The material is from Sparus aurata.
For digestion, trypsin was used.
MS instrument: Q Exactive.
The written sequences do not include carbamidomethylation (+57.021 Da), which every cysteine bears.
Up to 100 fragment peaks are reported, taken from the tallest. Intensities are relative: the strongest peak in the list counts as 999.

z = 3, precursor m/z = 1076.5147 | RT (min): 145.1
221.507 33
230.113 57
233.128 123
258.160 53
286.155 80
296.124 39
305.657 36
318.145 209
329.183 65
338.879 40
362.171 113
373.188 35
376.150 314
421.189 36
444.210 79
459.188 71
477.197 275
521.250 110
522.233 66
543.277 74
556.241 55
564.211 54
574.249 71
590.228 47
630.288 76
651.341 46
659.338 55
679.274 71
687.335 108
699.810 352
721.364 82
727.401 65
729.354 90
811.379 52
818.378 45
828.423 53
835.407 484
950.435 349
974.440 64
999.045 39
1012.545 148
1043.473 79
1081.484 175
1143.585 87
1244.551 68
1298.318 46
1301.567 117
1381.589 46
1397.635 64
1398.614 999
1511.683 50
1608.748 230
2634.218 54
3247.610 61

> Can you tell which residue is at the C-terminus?
Arginine, i.e. R.

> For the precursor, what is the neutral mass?
The expression (m/z − 1.00728) × 3 evaluates to 3226.522 Da.

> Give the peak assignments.
521.250 (y4), 721.364 (y6 +TV), 835.407 (y7 +N), 950.435 (y8 +N[Deamidated]), 1081.484 (y9 +M), 1301.567 (y11 +GY), 1398.614 (y12 +P), 699.810 (y12^2), 1511.683 (y13 +I), 1608.748 (y14 +P), 286.155 (b2 +WV), 630.288 (b5 +DTQ), 729.354 (b6 +V), 828.423 (b7 +V), 1012.545 (b9 +LA), 1143.585 (b10 +M), 818.378 (y7-NH3), 1381.589 (y12-NH3), 258.160 (a2), 373.188 (a3), 230.113 (int TQ), 318.145 (int PGY), 329.183 (int TQV), 376.150 (int PYD), 444.210 (int VDTQ), 477.197 (int PYDT), 564.211 (int PGYMN[Deamidated]), 574.249 (int PYDTP), 687.335 (int PYDTPI)

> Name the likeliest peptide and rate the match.
WVDTQVVLAMPYDTPIPGYMN[Deamidated]NTVNTMR
Est. probability: 0.98

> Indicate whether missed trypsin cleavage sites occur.
Missed sites: 0.

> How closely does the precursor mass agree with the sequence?
Theoretical m/z = 1076.5119, thus error = +2.6 ppm.

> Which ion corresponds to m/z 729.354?
The peak at m/z 729.354 belongs to b6, i.e. the first 6 residues (WVDTQV), charge 1+.

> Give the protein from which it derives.
Alpha-1,4 glucan phosphorylase (PYGL, A0A671WE08), residues 216 to 243.